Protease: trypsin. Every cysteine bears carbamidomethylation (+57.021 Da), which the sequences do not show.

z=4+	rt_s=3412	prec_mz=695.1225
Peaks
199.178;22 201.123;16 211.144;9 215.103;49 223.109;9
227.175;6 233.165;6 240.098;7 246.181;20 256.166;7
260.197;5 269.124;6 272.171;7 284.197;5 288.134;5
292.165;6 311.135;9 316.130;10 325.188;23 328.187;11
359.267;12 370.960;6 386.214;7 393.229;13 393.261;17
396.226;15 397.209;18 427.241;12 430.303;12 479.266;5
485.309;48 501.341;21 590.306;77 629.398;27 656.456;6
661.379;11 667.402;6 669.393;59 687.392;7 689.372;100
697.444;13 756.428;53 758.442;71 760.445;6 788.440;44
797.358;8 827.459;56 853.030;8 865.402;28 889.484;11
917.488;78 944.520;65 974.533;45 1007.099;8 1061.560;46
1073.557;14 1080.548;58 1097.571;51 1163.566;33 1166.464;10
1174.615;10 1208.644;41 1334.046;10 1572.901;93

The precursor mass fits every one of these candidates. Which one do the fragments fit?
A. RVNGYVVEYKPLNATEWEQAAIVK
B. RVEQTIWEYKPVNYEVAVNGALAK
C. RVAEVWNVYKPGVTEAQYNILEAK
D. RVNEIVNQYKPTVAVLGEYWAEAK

A
b and y ions matched: 16 for A, 1 for B, 1 for C and 0 for D.

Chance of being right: 99%
Assignments: 211.14 (internal PL) | 246.18 (y2) | 256.17 (internal AAI) | 284.20 (internal AIV) | 288.13 (internal EW-28) | 292.17 (internal YK) | 316.13 (internal EW) | 325.19 (internal PLN) | 328.19 (internal VVE) | 359.27 (y3) | 386.21 (b7-17^2+) | 396.23 (internal PLNA) | 427.24 (b4) | 430.30 (y4) | 501.34 (y5) | 590.31 (b5) | 629.40 (y6) | 661.38 (a6) | 689.37 (b6) | 758.44 (y7) | 760.45 (a7) | 788.44 (b7) | 889.48 (a8) | 917.49 (b8) | 944.52 (y8) | 1073.56 (y9) | 1080.55 (b9) | 1174.62 (y10) | 1208.64 (b10)